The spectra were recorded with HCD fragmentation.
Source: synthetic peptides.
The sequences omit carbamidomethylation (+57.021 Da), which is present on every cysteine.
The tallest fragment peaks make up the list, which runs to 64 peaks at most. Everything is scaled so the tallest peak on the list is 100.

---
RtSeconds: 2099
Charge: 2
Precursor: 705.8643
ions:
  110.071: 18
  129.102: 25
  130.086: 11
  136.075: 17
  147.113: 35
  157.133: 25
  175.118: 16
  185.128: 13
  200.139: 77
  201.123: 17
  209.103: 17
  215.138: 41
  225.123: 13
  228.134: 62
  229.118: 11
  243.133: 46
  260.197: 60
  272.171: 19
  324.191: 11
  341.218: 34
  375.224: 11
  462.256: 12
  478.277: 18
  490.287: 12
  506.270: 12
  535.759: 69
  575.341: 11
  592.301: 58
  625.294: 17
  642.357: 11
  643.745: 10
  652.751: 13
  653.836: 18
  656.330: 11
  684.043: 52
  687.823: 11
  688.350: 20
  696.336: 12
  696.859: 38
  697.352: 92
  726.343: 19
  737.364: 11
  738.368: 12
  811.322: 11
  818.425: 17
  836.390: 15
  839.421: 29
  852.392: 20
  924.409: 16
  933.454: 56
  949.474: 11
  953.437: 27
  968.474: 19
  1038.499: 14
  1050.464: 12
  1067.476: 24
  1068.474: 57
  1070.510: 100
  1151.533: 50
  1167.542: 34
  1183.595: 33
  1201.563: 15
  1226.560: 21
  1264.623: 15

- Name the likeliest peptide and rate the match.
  {"NLLHDNELSDLK": "almost certain"}

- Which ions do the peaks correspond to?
  110.07 (imm H) | 129.10 (y1-H2O) | 130.09 (y1-NH3) | 147.11 (y1) | 200.14 (a2) | 201.12 (internal-LS) | 215.14 (internal-EL-CO) | 225.12 (internal-EL-H2O) | 228.13 (b2) | 229.12 (internal-DL) | 243.13 (internal-EL) | 260.20 (y2) | 324.19 (b3-NH3) | 341.22 (b3) | 375.22 (y3) | 462.26 (y4) | 478.28 (b4) | 535.76 (y9^2) | 575.34 (y5) | 592.30 (y10^2) | 696.86 (precursor-H2O^2) | 697.35 (precursor-NH3^2) | 818.43 (y7) | 836.39 (b7) | 933.45 (y8) | 949.47 (b8) | 1070.51 (y9) | 1151.53 (b10) | 1183.60 (y10) | 1264.62 (b11)

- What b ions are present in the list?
  b2, b3, b4, b7, b8, b10 and b11.

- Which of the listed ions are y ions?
  y1, y2, y3, y4, y5, y7, y8, y9 and y10.

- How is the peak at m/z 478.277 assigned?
  The ion observed at m/z 478.277 is b4. It represents the first 4 residues (NLLH), charge 1+.